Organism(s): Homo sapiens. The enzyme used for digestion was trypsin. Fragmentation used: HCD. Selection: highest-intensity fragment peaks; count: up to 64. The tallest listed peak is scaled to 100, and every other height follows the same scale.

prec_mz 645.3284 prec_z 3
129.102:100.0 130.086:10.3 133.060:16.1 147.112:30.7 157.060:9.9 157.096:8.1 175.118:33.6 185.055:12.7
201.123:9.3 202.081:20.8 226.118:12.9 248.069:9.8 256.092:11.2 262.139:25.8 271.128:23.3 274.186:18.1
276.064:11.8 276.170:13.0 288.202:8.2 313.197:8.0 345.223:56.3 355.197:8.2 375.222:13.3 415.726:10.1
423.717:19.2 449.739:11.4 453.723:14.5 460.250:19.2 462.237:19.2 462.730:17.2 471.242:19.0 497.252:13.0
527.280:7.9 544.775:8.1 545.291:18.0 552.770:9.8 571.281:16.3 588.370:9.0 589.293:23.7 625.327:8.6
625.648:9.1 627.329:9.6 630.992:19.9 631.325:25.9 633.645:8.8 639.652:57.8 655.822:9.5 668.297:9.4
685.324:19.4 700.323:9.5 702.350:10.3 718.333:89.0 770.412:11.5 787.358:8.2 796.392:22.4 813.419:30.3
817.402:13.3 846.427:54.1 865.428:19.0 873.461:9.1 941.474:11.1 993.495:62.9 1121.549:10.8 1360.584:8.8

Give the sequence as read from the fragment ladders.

The 3+ precursor ion, m/z 645.3284, has neutral mass 1932.963 Da.

y series, read from the C-terminus, starting from water plus a proton (19.018):
y1 175.118: +156.100 = R
y2 288.202: +113.084 = L/I
y3 345.223: +57.021 = G
y4 460.250: +115.027 = D
y5 589.293: +129.043 = E
y6 718.333: +129.040 = E
y7 846.427: +128.094 = K
y8 993.495: +147.068 = F
y9 1121.549: +128.054 = Q
Last y -> MH+ (whole peptide): 812.42 = an open gap

b fragments, read from the N-terminus, starting with one proton (1.007):
b? 157.096: +156.089 = a gap consistent with R, or G + V
b? 313.197: +156.101 = R
b? 571.281: +258.084 = tentatively E + E
b? 685.324: +114.043 = N
b? 813.419: +128.095 = K
b? 941.474: +128.055 = Q

Together the steps give <gap 156.089>R<gap 258.084>NKQFKEEDGLR, with each open stretch written as its mass. L = Leu or Ile.

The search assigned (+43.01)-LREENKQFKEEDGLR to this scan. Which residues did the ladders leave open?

156.089: (+43.01)-L, 156.090 by calculation
258.084: EE, 258.085 by calculation
Its calculated mass is 1932.965 Da, and the precursor gives 1932.963.

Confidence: 0.99
Peak assignments: {"y1": 175.118, "y2": 288.202, "y3": 345.223, "y4": 460.250, "y5": 589.293, "y6": 718.333, "y7": 846.427, "y7++": 423.717, "y8": 993.495, "y8++": 497.252, "y9": 1121.549, "y10++": 625.327, "b1": 157.096, "b2": 313.197, "b4": 571.281, "b5": 685.324, "b6": 813.419, "b7": 941.474, "b7++": 471.242, "b8++": 544.775, "y6-H2O": 700.323, "y9-NH3++": 552.770, "b5-NH3": 668.297, "b6-NH3": 796.392, "b7-H2O++": 462.237, "b7-NH3++": 462.730, "a1": 129.102, "parent-NH3+++": 639.652, "FK internal": 276.170}